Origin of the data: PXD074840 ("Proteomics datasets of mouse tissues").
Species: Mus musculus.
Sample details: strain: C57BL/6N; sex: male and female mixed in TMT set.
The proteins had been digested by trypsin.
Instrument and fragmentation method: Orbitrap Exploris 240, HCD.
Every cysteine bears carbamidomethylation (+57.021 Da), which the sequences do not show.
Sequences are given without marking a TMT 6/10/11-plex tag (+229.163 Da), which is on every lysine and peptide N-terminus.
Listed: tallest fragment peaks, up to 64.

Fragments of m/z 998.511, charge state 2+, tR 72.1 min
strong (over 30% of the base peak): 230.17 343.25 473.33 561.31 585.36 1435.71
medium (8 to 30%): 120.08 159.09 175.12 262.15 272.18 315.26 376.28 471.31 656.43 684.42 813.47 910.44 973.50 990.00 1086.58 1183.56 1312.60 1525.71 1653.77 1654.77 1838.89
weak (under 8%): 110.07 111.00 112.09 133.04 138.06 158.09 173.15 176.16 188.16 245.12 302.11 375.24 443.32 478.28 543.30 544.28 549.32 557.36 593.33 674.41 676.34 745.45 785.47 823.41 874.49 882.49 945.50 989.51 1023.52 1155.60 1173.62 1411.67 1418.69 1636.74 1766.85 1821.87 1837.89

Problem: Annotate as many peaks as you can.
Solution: 175.12 (y1), 262.15 (y2), 375.24 (y3), 561.31 (y4), 676.34 (y5), 823.41 (y6), 910.44 (y7), 1023.52 (y8), 1183.56 (y9), 1312.60 (y10), 1411.67 (y11), 1525.71 (y12), 1653.77 (y13), 343.25 (b1), 471.31 (b2), 585.36 (b3), 684.42 (b4), 813.47 (b5), 973.50 (b6), 1086.58 (b7), 1173.62 (b8), 1435.71 (b10), 158.09 (y1-NH3), 245.12 (y2-NH3), 543.30 (y4-H2O), 544.28 (y4-NH3), 1636.74 (y13-NH3), 1155.60 (b8-H2O), 1418.69 (b10-NH3), 315.26 (a1), 443.32 (a2), 557.36 (a3), 656.43 (a4), 785.47 (a5), 945.50 (a6), 989.51 (precursor-H2O^2), 990.00 (precursor-NH3^2), 302.11 (internal DW), 112.09 (imm R-NH3), 120.08 (imm F), 133.04 (imm C(cam)), 159.09 (imm W), 230.17 (whole tag), 1654.77 (y13 13C)

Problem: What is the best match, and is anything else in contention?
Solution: LQNVECLSFDWISR (prob. 99%)

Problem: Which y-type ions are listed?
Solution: y1, y2, y3, y4, y5, y6, y7, y8, y9, y10, y11, y12 and y13.